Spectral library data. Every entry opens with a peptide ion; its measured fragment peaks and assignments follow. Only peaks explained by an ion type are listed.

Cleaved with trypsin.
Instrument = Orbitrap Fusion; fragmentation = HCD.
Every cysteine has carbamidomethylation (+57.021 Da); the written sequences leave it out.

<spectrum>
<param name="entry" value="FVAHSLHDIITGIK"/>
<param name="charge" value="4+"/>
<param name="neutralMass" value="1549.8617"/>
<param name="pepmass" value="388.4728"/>
<peakList>
<p mz="147.11" intensity="100" annotation="y1"/>
<p mz="219.15" intensity="89" annotation="a2"/>
<p mz="130.09" intensity="77" annotation="y1-NH3"/>
<p mz="418.27" intensity="70" annotation="y4"/>
<p mz="454.22" intensity="59" annotation="b8^2"/>
<p mz="260.20" intensity="58" annotation="y2"/>
<p mz="317.22" intensity="39" annotation="y3"/>
<p mz="201.12" intensity="37" annotation="y4-NH3^2"/>
<p mz="531.35" intensity="26" annotation="y5"/>
<p mz="247.14" intensity="24" annotation="b2"/>
<p mz="338.18" intensity="18" annotation="int HSL"/>
<p mz="396.71" intensity="15" annotation="b7^2"/>
</peakList>
</spectrum>
Confidence: 99%

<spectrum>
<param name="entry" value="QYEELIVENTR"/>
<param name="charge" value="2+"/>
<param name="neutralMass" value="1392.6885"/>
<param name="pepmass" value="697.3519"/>
<peakList>
<p mz="136.08" intensity="100" annotation="immonium Y"/>
<p mz="618.32" intensity="45" annotation="y5"/>
<p mz="731.40" intensity="42" annotation="y6"/>
<p mz="175.12" intensity="38" annotation="y1"/>
<p mz="1102.57" intensity="31" annotation="y9"/>
<p mz="844.49" intensity="27" annotation="y7"/>
<p mz="264.13" intensity="22" annotation="a2"/>
<p mz="275.10" intensity="21" annotation="b2-NH3"/>
<p mz="688.35" intensity="20" annotation="precursor-H2O^2"/>
<p mz="274.12" intensity="17" annotation="b2-H2O"/>
<p mz="973.53" intensity="17" annotation="y8"/>
</peakList>
</spectrum>
Confidence: 99%

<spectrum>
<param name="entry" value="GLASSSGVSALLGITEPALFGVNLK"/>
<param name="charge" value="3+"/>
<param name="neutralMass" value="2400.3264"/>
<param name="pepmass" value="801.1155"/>
<peakList>
<p mz="958.57" intensity="100" annotation="y9"/>
<p mz="171.11" intensity="28" annotation="b2"/>
<p mz="479.79" intensity="26" annotation="y9^2"/>
<p mz="677.40" intensity="25" annotation="y6"/>
<p mz="1188.66" intensity="22" annotation="y11"/>
<p mz="930.49" intensity="20" annotation="b11"/>
<p mz="530.33" intensity="20" annotation="y5"/>
<p mz="374.24" intensity="14" annotation="y3"/>
<p mz="1100.59" intensity="13" annotation="b13"/>
<p mz="790.48" intensity="12" annotation="y7"/>
<p mz="861.52" intensity="11" annotation="y8"/>
<p mz="1358.77" intensity="11" annotation="y13"/>
<p mz="329.18" intensity="11" annotation="b4"/>
<p mz="1087.62" intensity="10" annotation="y10"/>
</peakList>
</spectrum>
Confidence: 99%

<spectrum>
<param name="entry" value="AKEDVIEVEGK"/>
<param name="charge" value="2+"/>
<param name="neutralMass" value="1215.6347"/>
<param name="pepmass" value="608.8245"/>
<peakList>
<p mz="129.10" intensity="100" annotation="y1-H2O"/>
<p mz="1017.51" intensity="49" annotation="y9"/>
<p mz="200.14" intensity="38" annotation="b2"/>
<p mz="204.13" intensity="25" annotation="y2"/>
<p mz="888.46" intensity="20" annotation="y8"/>
<p mz="674.37" intensity="13" annotation="y6"/>
<p mz="561.29" intensity="12" annotation="y5"/>
<p mz="333.18" intensity="12" annotation="y3"/>
<p mz="147.11" intensity="12" annotation="y1"/>
<p mz="573.31" intensity="11" annotation="y10^2"/>
<p mz="432.25" intensity="11" annotation="y4"/>
<p mz="329.18" intensity="11" annotation="b3"/>
<p mz="773.44" intensity="10" annotation="y7"/>
<p mz="245.08" intensity="10" annotation="int ED"/>
<p mz="543.28" intensity="8" annotation="b5"/>
<p mz="315.17" intensity="8" annotation="y3-H2O"/>
<p mz="183.11" intensity="7" annotation="b2-NH3"/>
</peakList>
</spectrum>
Confidence: 99%

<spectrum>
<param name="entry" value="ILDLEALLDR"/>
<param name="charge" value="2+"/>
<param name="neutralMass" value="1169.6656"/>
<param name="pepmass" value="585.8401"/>
<peakList>
<p mz="944.50" intensity="100" annotation="y8"/>
<p mz="199.18" intensity="63" annotation="a2"/>
<p mz="716.39" intensity="33" annotation="y6"/>
<p mz="342.20" intensity="31" annotation="b3"/>
<p mz="829.48" intensity="25" annotation="y7"/>
<p mz="227.18" intensity="22" annotation="b2"/>
<p mz="1057.59" intensity="20" annotation="y9"/>
<p mz="175.12" intensity="13" annotation="y1"/>
<p mz="516.31" intensity="10" annotation="y4"/>
<p mz="403.23" intensity="8" annotation="y3"/>
<p mz="229.12" intensity="6" annotation="int LD"/>
<p mz="201.12" intensity="6" annotation="int LD-CO"/>
<p mz="471.24" intensity="4" annotation="int LDLE"/>
<p mz="290.15" intensity="4" annotation="y2"/>
<p mz="358.16" intensity="4" annotation="int DLE"/>
<p mz="429.20" intensity="3" annotation="int DLEA"/>
<p mz="427.29" intensity="3" annotation="a4"/>
<p mz="698.38" intensity="2" annotation="y6-H2O"/>
<p mz="243.13" intensity="2" annotation="int LE"/>
<p mz="927.48" intensity="2" annotation="y8-NH3"/>
<p mz="926.49" intensity="2" annotation="y8-H2O"/>
<p mz="655.37" intensity="2" annotation="b6"/>
<p mz="314.17" intensity="2" annotation="int LEA"/>
<p mz="455.29" intensity="2" annotation="b4"/>
<p mz="386.20" intensity="1" annotation="y3-NH3"/>
<p mz="273.12" intensity="1" annotation="y2-NH3"/>
</peakList>
</spectrum>
Confidence: 99%